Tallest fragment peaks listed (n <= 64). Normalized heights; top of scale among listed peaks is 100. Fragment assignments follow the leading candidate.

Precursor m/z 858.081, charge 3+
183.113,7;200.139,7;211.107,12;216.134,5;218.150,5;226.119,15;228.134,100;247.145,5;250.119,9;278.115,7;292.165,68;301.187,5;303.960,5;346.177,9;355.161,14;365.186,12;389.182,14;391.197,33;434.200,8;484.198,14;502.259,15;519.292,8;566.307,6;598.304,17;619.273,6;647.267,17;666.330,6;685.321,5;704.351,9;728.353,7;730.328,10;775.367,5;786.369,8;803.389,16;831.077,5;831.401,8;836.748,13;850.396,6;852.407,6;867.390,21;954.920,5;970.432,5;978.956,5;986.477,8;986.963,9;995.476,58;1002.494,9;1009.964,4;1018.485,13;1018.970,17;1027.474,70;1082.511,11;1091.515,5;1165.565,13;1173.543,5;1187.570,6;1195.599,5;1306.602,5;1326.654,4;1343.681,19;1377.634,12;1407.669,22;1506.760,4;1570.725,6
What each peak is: {"218.15": "y2", "365.19": "y3", "730.33": "y6", "867.39": "y7", "434.20": "y7^2", "995.48": "y8", "1082.51": "y9", "1195.60": "y10", "598.30": "y10^2", "1407.67": "y12", "704.35": "y12^2", "1570.73": "y13", "850.40": "y14^2", "978.96": "y16^2", "1027.47": "y17^2", "1091.52": "y18^2", "228.13": "b2", "391.20": "b3", "519.29": "b4", "1002.49": "b8", "1165.57": "b9", "1377.63": "b11", "301.19": "y3-CH4SO", "666.33": "y6-CH4SO", "803.39": "y7-CH4SO", "566.31": "y10-CH4SO^2", "1343.68": "y12-CH4SO", "970.43": "y16-NH3^2", "1018.97": "y17-NH3^2", "211.11": "b2-NH3", "502.26": "b4-NH3", "200.14": "a2", "836.75": "parent-CH4SO^3", "852.41": "parent-NH3^3", "216.13": "SK internal", "226.12": "PQ internal", "250.12": "NY-CO internal", "278.12": "NY internal", "292.17": "YK internal", "355.16": "PQE internal", "647.27": "PQEEY internal"}
Candidates:
1) LNYKPQEEYPDLSKHNNHM[+15.9949]AK, probability 0.99
Chemical formula: C112H170N32O36S; Matched intensity: 81%; Bonds covered: 14 of 20; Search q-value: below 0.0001; From protein: Creatine kinase M-type (Ckm, P07310); Neutral mass: 2571.221 Da

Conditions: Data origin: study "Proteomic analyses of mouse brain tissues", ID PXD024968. Species of origin: Mus musculus. Peptides were produced with trypsin as the protease. MS2 spectra: HCD, acquired on Q Exactive HF.